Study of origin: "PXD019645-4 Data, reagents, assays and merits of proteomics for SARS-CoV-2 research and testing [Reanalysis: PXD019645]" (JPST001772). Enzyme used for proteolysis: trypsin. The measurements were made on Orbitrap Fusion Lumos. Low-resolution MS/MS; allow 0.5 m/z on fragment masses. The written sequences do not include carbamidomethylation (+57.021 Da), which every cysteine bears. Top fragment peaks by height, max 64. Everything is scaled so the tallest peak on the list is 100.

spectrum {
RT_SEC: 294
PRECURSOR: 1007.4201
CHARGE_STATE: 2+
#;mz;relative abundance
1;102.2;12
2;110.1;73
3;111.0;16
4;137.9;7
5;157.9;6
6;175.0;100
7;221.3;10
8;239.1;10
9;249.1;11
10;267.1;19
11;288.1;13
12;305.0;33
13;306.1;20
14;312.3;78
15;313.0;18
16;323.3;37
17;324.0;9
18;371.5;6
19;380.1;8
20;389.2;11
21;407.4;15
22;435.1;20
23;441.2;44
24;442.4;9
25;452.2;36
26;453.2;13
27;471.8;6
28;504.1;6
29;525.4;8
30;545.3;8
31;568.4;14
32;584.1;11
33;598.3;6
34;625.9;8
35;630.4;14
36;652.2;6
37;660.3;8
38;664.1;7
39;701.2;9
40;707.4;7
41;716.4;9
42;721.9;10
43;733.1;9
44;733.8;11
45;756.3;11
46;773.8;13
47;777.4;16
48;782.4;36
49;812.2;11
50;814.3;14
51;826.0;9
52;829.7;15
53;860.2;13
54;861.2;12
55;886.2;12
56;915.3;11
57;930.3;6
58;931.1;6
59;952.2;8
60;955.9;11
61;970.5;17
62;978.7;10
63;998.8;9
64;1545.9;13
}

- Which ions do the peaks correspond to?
  175.0 y1
312.3 y2
441.2 y3
756.3 y5
716.4 y11 2+
323.3 b3
452.2 b4
930.3 b8
707.4 y11-H2O 2+
305.0 b3-H2O
435.1 b4-NH3
652.2 b6-H2O
110.1 H immonium
442.4 y3 iso1
453.2 b4 iso1

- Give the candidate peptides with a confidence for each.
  {"GQHEMSEMDGRWEEHR": 0.99}

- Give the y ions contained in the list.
  y1, y2, y3, y5 and y11.

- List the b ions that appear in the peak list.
  b3, b4 and b8.